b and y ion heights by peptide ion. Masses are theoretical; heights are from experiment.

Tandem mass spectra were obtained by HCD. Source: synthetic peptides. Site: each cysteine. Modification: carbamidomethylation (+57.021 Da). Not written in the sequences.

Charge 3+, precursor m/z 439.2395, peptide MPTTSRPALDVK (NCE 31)
147.1128	46	y1
229.1005	3	b2
246.1812	100	y2
330.1482	3	b3
361.2082	3	y3
421.7131	1	b8^2
443.2613	3	y8^2
474.2922	2	y4
493.7851	14	y9^2
544.3090	36	y10^2
592.8353	62	y11^2
642.3821	5	y6
842.4189	52	b8
885.5153	3	y8
986.5629	8	y9
1070.5299	2	b10
1087.6106	7	y10

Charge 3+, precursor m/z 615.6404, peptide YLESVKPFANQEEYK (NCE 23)
147.1128	1	y1
277.1547	20	b2
310.1761	2	y2
405.6851	1	y6^2
406.1973	3	b3
439.2187	1	y3
493.2293	1	b4
563.2642	2	y9^2
568.2613	1	y4
592.2977	1	b5
627.3117	6	y10^2
639.3299	1	b11^2
676.8459	3	y11^2
696.3199	1	y5
720.3619	22	y12^2
768.3724	1	b13^2
784.8832	100	y13^2
810.3629	2	y6
841.4252	14	y14^2
881.4000	1	y7
964.5139	1	b8
1028.4684	1	y8
1035.5509	1	b9
1125.5211	6	y9

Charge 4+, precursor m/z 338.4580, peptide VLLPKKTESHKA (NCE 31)
213.1598	10	b2
218.1499	41	y2
342.5294	25	y9^3
355.2088	15	y3
442.2408	19	y4
464.7642	35	y8^2
513.2905	100	y9^2
571.2834	13	y5
672.3311	42	y6
800.4261	75	y7
928.5211	16	y8

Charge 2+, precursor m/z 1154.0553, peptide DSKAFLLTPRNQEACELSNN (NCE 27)
133.0608	6	y1
247.1037	4	y2
331.1612	4	b3
334.1357	7	y3
402.1983	16	b4
447.2198	5	y4
549.2667	15	b5
576.2624	3	y5
662.3508	15	b6
686.3726	5	b12^2
736.2930	4	y6
775.4349	19	b7
786.4125	3	b14^2
876.4825	20	b8
930.9491	23	b16^2
987.4911	31	b17^2
1031.0071	100	b18^2
1053.0259	5	y18^2
1431.6282	13	y12
1532.6758	6	y13

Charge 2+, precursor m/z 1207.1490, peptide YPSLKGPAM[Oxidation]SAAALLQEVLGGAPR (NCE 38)
261.1234	61	b2
272.1717	31	y2
348.1554	100	b3
400.2303	12	y4
457.2518	31	y5
461.2395	20	b4
570.3358	23	y6
589.3344	36	b5
646.3559	30	b6
669.4042	29	y7
798.4468	28	y8
926.5054	38	y9
1039.5895	31	y10
1152.6736	31	y11
1223.7107	35	y12
1294.7478	40	y13
1365.7849	47	y14
1452.8169	51	y15

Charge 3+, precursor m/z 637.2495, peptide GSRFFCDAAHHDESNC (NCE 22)
179.0485	55	y1
293.0914	12	y2
380.1234	6	y3
520.6962	6	y9^2
575.2484	2	b10^2
643.7778	6	b11^2
701.2913	6	b12^2
765.8126	20	b13^2
809.3286	21	b14^2
866.3500	100	b15^2
870.3563	8	b7
1012.4305	3	b9

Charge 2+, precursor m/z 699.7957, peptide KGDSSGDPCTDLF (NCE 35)
166.0863	19	y1
186.1237	1	b2
279.1703	9	y2
301.1506	3	b3
324.1352	1	b7^2
372.6616	5	b8^2
388.1827	3	b4
452.6769	1	b9^2
475.2147	2	b5
532.2361	3	b6
647.2631	100	b7
744.3159	6	b8
752.3284	2	y6
904.3465	11	b9
1005.3942	2	b10
1011.4088	1	y9
1120.4211	33	b11
1233.5052	2	b12